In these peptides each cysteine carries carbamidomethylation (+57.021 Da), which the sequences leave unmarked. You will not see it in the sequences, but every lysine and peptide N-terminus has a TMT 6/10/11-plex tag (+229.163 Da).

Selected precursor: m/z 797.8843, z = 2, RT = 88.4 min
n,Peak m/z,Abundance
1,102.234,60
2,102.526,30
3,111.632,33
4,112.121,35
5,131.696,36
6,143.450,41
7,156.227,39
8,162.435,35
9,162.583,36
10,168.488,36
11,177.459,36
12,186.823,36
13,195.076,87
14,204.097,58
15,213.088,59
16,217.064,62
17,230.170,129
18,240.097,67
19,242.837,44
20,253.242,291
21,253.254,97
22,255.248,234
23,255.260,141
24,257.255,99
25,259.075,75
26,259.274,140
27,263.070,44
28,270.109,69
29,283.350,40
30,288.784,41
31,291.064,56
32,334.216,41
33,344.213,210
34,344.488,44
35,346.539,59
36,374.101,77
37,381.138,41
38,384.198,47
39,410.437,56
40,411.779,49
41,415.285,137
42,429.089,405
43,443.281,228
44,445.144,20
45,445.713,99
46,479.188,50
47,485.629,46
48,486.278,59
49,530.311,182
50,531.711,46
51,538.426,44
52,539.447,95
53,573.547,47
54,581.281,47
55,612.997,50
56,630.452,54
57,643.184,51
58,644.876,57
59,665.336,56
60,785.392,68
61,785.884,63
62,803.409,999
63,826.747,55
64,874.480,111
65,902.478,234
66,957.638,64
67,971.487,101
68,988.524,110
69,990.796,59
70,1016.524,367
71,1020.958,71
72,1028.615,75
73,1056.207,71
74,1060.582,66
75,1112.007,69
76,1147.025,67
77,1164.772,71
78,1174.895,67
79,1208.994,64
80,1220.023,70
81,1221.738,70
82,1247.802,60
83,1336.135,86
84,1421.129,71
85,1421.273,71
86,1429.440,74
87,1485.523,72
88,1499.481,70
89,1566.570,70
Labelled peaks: 204.097 [y2] | 230.170 [cleaved tag] | 344.213 [b1] | 415.285 [a2] | 443.281 [b2] | 530.311 [b3] | 785.392 [b6-H2O] | 803.409 [b6] | 874.480 [a7] | 902.478 [b7] | 988.524 [a8] | 1016.524 [b8]
Match: NVSTGDVNVEM[Oxidation]NA (0.99)
Matched intensity: 34% | Bonds covered: 7 of 12 | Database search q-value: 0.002 | Order not fixed by the main ion series: T4-D6, V9-M11, N12-A13

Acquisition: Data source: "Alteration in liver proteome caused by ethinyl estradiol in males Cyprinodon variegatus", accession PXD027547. The biological material was derived from Cyprinodon variegatus. Recorded for this sample: run type: fraction series; material: liver; sex: male; TMT mix: 5 ethinyl estradiol 100 ng/L pools and 5 solvent control (DMSO) pools; time: 7 days exposure. Protein cleavage by trypsin. The mass spectrometer was LTQ Orbitrap Elite.